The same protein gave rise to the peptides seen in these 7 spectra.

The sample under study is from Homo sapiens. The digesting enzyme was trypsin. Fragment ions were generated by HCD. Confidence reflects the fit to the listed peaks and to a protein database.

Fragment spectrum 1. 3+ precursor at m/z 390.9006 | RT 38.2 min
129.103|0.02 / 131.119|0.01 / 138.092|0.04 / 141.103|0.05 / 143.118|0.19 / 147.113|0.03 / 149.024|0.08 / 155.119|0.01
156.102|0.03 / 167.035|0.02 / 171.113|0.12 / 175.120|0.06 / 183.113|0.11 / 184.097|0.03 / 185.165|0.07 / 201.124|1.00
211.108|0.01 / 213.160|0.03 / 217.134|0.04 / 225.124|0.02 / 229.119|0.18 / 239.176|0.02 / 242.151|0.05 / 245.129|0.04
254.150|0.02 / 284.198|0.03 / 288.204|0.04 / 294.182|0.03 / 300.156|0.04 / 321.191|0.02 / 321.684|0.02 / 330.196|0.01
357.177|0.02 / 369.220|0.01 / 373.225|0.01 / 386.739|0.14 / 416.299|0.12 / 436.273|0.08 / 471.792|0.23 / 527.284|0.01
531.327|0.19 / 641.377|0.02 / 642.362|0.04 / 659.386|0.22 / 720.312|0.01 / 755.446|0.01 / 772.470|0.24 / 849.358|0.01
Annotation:
internal-AV-CO 143.118
internal-AV 171.113
y1 175.120
internal-VL-CO 185.165
a2 201.124
b2-H2O 211.108
internal-VL 213.160
b2 229.119
internal-LQ 242.151
internal-LAV 284.198
y2 288.204
b3 300.156
y5-H2O^2 321.191
y5-NH3^2 321.684
y5^2 330.196
internal-LQD 357.177
y6^2 386.739
y3 416.299
y7^2 436.273
y8^2 471.792
y4 531.327
y5-H2O 641.377
y5-NH3 642.362
y5 659.386
y6-NH3 755.446
y6 772.470
Match: DLAVLQDKLR
Probability correct: 99%

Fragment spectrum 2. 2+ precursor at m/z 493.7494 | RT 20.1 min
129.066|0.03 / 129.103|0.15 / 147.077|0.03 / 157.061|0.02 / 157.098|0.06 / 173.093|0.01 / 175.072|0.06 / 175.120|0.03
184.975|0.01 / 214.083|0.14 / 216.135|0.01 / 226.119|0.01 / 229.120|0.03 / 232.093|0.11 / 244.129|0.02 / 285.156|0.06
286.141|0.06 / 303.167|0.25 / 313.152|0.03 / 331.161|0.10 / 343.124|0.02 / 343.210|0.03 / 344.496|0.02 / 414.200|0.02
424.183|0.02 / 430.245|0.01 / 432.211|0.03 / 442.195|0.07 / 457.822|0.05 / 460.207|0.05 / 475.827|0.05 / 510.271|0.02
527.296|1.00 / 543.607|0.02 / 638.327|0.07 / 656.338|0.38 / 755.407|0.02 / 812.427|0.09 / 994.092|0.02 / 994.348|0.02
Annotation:
internal-GV-CO 129.103
a2 147.077
b2-H2O 157.061
internal-GV 157.098
b2 175.072
y1 175.120
b3-H2O 214.083
internal-SGV-H2O 226.119
internal-VQ(deam) 229.120
b3 232.093
internal-SGV 244.129
internal-GVQ(deam) 286.141
a4 303.167
b4-H2O 313.152
b4 331.161
y3 343.210
y4 430.245
a5 432.211
b5-H2O 442.195
b5 460.207
y5-NH3 510.271
y5 527.296
y6-H2O 638.327
y6 656.338
y7 755.407
y8 812.427
Match: SSGVQ(deam)PSPAR
Probability correct: 99%

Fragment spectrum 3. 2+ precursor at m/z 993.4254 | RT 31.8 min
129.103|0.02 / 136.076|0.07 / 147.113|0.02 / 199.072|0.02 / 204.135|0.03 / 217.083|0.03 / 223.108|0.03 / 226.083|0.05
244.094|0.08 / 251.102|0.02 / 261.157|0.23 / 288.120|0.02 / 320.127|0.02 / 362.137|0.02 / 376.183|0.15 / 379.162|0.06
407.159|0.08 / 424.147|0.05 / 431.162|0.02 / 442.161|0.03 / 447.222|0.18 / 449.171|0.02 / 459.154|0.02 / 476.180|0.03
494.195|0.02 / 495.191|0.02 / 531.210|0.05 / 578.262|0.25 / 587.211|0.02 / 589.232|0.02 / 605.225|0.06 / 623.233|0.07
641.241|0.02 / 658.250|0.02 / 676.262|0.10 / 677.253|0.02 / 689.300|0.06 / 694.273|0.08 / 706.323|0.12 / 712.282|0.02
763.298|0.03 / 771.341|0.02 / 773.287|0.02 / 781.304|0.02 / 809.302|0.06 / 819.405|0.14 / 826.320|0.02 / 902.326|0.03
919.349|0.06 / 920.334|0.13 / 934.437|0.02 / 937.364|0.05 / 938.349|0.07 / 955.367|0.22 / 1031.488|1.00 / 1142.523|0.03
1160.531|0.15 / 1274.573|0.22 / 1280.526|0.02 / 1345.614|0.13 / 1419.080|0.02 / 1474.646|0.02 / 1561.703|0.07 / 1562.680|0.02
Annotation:
y1-H2O 129.103
immonium Y 136.076
y1 147.113
internal-SE-H2O 199.072
y2 204.135
internal-SE 217.083
internal-SY-CO 223.108
b3-H2O 244.094
internal-SY 251.102
y3 261.157
internal-SEA 288.120
y4 376.183
b4-H2O 407.159
y5 447.222
b5-H2O 494.195
y6 578.262
b6-H2O 623.233
b6 641.241
y7-NH3 689.300
b7-H2O 694.273
y7 706.323
b7 712.282
b8-NH3 809.302
y8 819.405
b8 826.320
y9 934.437
b9-H2O 937.364
b9-NH3 938.349
b9 955.367
y10 1031.488
y11-H2O 1142.523
y11 1160.531
y12 1274.573
b12 1280.526
y13 1345.614
y14 1474.646
y15 1561.703
Match: SSSYSEANEPDLQMAN(deam)GGK
Probability correct: 99%

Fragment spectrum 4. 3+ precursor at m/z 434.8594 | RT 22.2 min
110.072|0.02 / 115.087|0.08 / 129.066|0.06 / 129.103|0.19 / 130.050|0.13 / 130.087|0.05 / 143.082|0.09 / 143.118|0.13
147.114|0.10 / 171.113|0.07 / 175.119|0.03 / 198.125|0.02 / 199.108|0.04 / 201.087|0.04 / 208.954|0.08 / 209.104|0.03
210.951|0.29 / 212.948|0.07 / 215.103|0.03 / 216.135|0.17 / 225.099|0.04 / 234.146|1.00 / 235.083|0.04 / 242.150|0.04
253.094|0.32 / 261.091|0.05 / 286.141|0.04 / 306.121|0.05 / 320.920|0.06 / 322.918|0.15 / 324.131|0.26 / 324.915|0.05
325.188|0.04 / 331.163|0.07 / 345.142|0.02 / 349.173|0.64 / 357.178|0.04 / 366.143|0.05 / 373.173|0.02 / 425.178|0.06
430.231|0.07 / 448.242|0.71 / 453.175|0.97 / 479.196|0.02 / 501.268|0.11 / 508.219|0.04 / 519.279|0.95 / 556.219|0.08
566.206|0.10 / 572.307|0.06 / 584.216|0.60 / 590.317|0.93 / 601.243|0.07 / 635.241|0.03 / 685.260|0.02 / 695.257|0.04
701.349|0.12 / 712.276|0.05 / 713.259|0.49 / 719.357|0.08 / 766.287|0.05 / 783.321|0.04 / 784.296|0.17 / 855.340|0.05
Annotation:
immonium H 110.072
internal-AA-CO 115.087
y1-H2O 129.103
y1-NH3 130.087
internal-AA 143.082
internal-AV-CO 143.118
y1 147.114
internal-AV 171.113
internal-AE 201.087
internal-HA 209.104
internal-VD 215.103
y2-H2O 216.135
a2 225.099
y2 234.146
b2-H2O 235.083
internal-AAV 242.150
b2 253.094
internal-EM 261.091
internal-AVD 286.141
b3-H2O 306.121
b3 324.131
y3-H2O 331.163
y3 349.173
internal-AAVD 357.178
internal-AVDS 373.173
a4 425.178
y4-H2O 430.231
y4 448.242
b4 453.175
y5-H2O 501.268
y5 519.279
a5 556.219
b5-H2O 566.206
y6-H2O 572.307
b5 584.216
y6 590.317
a6 685.260
y7-H2O 701.349
b6 713.259
y7 719.357
b7-H2O 766.287
b7 784.296
b8 855.340
Match: DHAEMQ(deam)AAVDSK
Probability correct: 99%

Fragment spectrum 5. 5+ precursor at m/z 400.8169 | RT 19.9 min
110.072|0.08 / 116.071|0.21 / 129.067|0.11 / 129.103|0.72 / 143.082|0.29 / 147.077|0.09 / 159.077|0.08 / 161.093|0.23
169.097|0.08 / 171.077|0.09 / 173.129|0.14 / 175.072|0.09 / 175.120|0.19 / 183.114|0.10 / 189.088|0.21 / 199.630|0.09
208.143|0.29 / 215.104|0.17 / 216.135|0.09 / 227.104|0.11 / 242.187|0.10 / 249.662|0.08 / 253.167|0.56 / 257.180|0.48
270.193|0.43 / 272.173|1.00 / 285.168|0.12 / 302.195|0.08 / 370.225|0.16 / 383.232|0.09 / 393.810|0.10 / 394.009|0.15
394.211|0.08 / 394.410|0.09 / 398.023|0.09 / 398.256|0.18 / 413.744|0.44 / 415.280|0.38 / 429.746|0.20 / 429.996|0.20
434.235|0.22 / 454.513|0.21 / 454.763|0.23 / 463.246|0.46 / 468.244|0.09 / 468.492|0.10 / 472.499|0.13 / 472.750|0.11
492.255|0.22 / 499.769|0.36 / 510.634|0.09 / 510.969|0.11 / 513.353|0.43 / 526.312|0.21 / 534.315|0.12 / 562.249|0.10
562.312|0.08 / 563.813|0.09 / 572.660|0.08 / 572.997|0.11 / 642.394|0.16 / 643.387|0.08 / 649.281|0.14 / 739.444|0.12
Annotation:
internal-SS-CO 147.077
internal-SS 175.072
y1 175.120
b3^2 199.630
internal-SK 216.135
internal-PE 227.104
internal-LK 242.187
b2-NH3 253.167
y4^2 257.180
b2 270.193
y2 272.173
internal-RQ 285.168
y6^2 370.225
b7^2 394.211
b3 398.256
y7^2 413.744
y12^3 434.235
y13^3 463.246
y14^3 492.255
y9^2 499.769
y4 513.353
b4 526.312
y10^2 563.813
y5 642.394
y6 739.444
Match: LRQQSSSSKGDSPELKPR
Probability correct: 99%

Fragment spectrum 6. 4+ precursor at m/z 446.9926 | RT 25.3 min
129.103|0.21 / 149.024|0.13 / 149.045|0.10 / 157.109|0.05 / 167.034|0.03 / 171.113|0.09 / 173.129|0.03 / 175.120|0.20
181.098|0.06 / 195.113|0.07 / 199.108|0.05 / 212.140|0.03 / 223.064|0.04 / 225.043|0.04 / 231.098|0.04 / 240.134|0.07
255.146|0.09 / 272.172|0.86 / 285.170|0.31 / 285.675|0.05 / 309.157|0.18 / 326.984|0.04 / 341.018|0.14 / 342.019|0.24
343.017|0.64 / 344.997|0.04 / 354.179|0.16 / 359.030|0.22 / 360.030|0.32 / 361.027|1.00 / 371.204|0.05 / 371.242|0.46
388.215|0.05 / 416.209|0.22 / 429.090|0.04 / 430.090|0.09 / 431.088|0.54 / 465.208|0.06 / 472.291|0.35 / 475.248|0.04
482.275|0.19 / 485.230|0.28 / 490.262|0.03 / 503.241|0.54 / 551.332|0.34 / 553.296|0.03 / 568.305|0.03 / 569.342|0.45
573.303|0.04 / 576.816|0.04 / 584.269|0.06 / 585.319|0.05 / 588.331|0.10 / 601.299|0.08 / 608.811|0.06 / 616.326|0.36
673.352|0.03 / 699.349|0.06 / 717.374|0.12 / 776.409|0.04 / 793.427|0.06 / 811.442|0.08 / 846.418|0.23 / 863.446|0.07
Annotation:
y1-H2O 157.109
internal-PT-CO 171.113
y1 175.120
internal-PT-H2O 181.098
internal-PT 199.108
internal-TE 231.098
y2-NH3 255.146
y2 272.172
b2 285.170
internal-KGGQ 371.204
y3 371.242
a3 388.215
b3 416.209
y4 472.291
a4 475.248
b4-H2O 485.230
b4 503.241
y5-H2O 551.332
y5 569.342
y11^2 585.319
a5 588.331
b11^2 608.811
b5 616.326
b6 717.374
y8-H2O 793.427
y8 811.442
b7 846.418
Match: RQMSLTEKGGQPTVPR
Probability correct: 99%

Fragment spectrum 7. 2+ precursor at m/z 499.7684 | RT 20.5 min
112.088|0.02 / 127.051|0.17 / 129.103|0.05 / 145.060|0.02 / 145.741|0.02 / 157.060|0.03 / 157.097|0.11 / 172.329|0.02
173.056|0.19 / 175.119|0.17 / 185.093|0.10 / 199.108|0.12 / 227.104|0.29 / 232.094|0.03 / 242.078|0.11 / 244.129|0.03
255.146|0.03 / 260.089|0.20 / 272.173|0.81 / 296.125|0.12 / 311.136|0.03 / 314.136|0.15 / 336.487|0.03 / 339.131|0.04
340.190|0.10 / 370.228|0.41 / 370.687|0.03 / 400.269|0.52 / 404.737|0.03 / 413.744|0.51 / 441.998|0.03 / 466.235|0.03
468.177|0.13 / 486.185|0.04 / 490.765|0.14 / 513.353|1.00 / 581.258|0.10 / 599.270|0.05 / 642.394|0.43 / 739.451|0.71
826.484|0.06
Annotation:
immonium R-NH3 112.088
a2 145.060
internal-SP-CO 157.097
b2 173.056
y1 175.119
internal-SP 185.093
internal-PE-CO 199.108
internal-PE 227.104
a3 232.094
b3-H2O 242.078
y2-NH3 255.146
b3 260.089
y2 272.173
internal-SPE-H2O 296.125
internal-SPE 314.136
b4-H2O 339.131
internal-PEL 340.190
y6^2 370.228
y3 400.269
y7-H2O^2 404.737
y7^2 413.744
b5-H2O 468.177
b5 486.185
prec-H2O^2 490.765
y4 513.353
b6-H2O 581.258
b6 599.270
y5 642.394
y6 739.451
y7 826.484
Match: GDSPELKPR
Probability correct: 99%

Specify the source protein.
Disabled homolog 2-interacting protein (DAB2IP, Q5VWQ8).

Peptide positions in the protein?
SSGVQPSPAR (716-725), SSSYSEANEPDLQMANGGK (726-744), RQMSLTEKGGQPTVPR (892-907), LRQQSSSSKGDSPELKPR (967-984), GDSPELKPR (976-984), DLAVLQDKLR (1041-1050), DHAEMQAAVDSK (1116-1127).

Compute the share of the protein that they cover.
85 of 1189 residues (7%).